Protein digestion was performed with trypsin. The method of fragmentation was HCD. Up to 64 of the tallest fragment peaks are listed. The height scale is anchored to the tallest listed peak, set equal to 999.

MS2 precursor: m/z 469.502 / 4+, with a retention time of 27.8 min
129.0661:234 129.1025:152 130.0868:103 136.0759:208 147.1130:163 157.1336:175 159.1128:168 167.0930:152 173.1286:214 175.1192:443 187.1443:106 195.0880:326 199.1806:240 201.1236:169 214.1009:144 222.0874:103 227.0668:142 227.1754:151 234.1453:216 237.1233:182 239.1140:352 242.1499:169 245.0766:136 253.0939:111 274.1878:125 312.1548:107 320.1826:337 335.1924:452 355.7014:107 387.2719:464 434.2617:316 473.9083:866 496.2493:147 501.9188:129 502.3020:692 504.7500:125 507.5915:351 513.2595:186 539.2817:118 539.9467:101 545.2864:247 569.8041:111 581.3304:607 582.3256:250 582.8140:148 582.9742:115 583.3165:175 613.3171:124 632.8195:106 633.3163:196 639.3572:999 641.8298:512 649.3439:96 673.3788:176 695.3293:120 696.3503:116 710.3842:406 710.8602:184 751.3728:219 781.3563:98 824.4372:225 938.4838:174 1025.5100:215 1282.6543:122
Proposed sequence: GAILTHGSLSNNAHDIVR (confident, 99%)
PTMs: none; Formula: C79H131N27O26; Explained intensity: 59%; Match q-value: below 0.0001; Precursor neutral mass: 1873.979 Da
Explained peaks:
175.1192 y1
274.1878 y2
387.2719 y3
502.3020 y4
639.3572 y5
320.1826 y5²⁺
355.7014 y6²⁺
824.4372 y7
938.4838 y8
1025.5100 y9
513.2595 y9²⁺
569.8041 y10²⁺
613.3171 y11²⁺
1282.6543 y12
641.8298 y12²⁺
473.9083 y13³⁺
507.5915 y14³⁺
545.2864 y15³⁺
129.0661 b2
242.1499 b3
504.7500 y9-NH3²⁺
632.8195 y12-H2O²⁺
633.3163 y12-NH3²⁺
167.0930 int HG-CO
173.1286 int SL-CO
195.0880 int HG
199.1806 int IL-CO
201.1236 int SL
227.1754 int IL
239.1140 int TH
253.0939 int HD